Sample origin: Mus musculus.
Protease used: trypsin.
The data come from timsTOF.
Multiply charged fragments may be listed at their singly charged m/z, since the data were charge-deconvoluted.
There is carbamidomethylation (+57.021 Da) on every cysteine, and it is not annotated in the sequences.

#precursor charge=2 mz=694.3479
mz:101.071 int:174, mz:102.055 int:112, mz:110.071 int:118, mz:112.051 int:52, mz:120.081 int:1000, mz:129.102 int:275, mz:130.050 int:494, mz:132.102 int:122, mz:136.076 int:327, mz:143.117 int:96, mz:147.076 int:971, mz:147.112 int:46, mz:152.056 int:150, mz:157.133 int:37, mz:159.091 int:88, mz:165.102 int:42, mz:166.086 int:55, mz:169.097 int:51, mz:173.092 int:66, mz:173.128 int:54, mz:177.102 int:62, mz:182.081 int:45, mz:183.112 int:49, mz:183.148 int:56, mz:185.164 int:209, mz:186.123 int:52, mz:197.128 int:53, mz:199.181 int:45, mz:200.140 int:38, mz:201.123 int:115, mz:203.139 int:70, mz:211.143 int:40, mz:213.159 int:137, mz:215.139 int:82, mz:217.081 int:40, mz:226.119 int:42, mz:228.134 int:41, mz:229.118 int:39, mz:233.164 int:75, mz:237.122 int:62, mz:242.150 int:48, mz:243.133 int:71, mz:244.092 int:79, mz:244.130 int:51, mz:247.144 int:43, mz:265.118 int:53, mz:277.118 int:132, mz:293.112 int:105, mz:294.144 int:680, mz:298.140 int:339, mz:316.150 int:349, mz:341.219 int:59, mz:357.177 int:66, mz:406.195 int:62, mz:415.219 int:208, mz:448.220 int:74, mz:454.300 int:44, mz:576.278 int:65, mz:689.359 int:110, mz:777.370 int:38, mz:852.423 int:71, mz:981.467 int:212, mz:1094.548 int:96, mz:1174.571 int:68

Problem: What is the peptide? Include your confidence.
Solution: GFKDQIYEIFQ
Confidence: confident, 98%

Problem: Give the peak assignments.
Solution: 101.071 -> Q immonium; 102.055 -> E immonium; 120.081 -> F immonium; 130.050 -> y1-NH3; 136.076 -> Y immonium; 147.076 -> y1; 177.102 -> a2; 215.139 -> internal-EI-CO; 242.150 -> internal-QI; 243.133 -> internal-EI; 244.092 -> internal-DQ; 244.130 -> internal-KD; 265.118 -> internal-YE-CO; 277.118 -> y2-NH3; 293.112 -> internal-YE; 294.144 -> y2; 357.177 -> internal-DQI; 406.195 -> internal-IYE; 448.220 -> b4; 576.278 -> b5; 689.359 -> b6; 852.423 -> b7; 981.467 -> b8; 1094.548 -> b9